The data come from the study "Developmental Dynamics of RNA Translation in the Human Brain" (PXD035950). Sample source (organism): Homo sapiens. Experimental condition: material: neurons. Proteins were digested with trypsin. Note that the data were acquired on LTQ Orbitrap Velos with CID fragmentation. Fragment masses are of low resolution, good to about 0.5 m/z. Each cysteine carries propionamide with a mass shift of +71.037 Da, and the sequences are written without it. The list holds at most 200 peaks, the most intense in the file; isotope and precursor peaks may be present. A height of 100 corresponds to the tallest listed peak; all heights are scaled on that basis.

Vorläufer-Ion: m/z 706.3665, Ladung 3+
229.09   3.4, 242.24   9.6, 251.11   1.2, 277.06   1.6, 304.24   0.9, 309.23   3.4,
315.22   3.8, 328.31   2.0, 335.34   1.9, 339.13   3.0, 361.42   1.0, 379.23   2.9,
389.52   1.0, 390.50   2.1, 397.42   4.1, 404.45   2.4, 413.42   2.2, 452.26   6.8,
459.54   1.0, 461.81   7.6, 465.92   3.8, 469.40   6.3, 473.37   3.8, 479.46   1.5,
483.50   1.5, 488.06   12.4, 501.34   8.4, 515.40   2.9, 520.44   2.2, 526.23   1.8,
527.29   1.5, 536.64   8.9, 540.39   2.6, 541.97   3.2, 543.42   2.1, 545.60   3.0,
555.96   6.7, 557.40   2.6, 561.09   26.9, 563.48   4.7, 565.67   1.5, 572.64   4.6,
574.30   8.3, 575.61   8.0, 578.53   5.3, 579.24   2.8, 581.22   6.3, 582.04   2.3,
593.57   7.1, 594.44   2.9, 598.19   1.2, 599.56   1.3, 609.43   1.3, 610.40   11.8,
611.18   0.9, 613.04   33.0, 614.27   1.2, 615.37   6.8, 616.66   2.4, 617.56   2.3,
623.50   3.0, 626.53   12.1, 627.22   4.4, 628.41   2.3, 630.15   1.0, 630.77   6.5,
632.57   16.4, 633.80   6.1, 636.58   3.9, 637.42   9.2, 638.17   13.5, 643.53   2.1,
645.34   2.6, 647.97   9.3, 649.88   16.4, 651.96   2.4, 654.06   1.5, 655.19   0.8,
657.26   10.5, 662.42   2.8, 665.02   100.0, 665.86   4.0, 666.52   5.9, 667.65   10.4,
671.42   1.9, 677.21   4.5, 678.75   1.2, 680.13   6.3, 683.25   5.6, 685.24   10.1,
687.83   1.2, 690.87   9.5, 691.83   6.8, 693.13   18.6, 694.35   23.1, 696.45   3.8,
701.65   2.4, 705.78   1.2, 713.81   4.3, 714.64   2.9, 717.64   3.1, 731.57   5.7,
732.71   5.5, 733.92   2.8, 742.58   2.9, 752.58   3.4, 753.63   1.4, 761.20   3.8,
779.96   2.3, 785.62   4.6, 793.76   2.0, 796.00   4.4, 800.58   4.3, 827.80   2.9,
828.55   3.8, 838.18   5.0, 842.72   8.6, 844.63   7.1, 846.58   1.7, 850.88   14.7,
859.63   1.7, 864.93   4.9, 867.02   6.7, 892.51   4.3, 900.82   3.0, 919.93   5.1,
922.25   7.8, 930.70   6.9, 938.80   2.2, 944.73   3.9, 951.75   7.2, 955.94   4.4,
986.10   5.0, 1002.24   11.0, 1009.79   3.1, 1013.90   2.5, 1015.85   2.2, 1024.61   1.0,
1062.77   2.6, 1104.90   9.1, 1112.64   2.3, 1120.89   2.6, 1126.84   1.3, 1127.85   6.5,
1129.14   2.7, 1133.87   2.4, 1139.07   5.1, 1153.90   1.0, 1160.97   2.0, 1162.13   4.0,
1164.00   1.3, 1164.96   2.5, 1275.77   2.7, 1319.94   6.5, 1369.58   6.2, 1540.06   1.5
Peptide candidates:
1) LQLNPTQAFFLLVNQHSM[Oxidation] (confidence 55%)
Peak annotations: 242.24: b2+; 390.50: y3+; 469.40: b4+; 501.34: y4-NH3+; 626.53: y10++; 632.57: y5+; 637.42: b11++; 667.65: b6+; 685.24: b12-H2O++; 694.35: b12++; 731.57: y6+; 844.63: y7+; 1013.90: b9+; 1104.90: y9+